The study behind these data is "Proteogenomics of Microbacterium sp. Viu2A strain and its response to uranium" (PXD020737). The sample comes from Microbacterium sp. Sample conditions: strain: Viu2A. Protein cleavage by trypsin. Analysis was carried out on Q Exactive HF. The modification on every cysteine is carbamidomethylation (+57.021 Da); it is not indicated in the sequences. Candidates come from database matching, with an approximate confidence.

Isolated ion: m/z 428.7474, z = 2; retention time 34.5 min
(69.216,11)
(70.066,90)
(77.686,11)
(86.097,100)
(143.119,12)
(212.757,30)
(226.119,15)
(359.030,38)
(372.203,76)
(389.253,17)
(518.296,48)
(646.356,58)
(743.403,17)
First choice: LPQELTR (prob. 0.99)
Mods: none
Elemental formula: C37H65N11O12
Calculated monoisotopic mass: 855.4814 Da
Intensity explained: 66%
Protein: Universal stress protein (NMQ05_14305, A0ACD4B3Q7)
Measured neutral mass: 855.480 Da
Assigned peaks: imm(P) (70.066), imm(L/I) (86.097), PQ internal (226.119), y3 (389.253), y4 (518.296), y5 (646.356), y6 (743.403)